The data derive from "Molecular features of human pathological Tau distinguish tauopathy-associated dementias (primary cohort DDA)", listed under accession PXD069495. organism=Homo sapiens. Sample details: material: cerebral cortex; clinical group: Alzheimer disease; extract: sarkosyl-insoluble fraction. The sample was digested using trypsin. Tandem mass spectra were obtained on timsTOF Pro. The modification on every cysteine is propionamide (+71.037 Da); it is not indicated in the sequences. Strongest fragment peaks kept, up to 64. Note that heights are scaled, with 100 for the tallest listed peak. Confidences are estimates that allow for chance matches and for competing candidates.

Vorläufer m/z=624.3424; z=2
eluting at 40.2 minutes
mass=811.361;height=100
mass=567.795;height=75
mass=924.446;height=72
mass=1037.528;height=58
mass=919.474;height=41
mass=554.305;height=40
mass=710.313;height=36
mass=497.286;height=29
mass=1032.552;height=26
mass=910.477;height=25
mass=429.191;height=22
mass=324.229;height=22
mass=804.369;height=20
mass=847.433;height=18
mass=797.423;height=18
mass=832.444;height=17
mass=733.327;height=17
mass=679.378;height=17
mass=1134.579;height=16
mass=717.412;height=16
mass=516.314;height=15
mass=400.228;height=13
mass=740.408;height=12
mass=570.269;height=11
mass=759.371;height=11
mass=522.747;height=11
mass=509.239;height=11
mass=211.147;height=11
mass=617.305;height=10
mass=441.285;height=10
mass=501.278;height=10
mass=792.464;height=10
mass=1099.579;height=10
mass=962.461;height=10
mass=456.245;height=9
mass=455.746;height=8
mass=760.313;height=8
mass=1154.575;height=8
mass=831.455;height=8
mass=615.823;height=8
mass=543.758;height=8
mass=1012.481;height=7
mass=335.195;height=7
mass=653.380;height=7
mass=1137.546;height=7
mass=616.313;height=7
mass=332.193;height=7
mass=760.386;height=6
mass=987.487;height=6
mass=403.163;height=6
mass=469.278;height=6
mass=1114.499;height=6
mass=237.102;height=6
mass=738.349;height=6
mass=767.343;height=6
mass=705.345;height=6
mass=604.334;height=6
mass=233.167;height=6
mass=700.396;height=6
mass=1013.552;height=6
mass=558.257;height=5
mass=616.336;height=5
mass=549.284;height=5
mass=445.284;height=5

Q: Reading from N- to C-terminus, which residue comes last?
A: K, that is, lysine.

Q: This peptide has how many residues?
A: 11 residues.

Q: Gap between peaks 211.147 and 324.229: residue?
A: Gap of 113.082 observed, consistent with residue mass 113.084 for leucine or isoleucine (L/I).

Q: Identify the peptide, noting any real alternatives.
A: IPLITSNCTSK
Confidence: high

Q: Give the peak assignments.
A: y7 (811.361), y10++ (567.795), y8 (924.446), y9 (1037.528), y6 (710.313), b3 (324.229), y10 (1134.579), y4 (509.239), b2 (211.147), prec-NH3++ (615.823), y3 (335.195)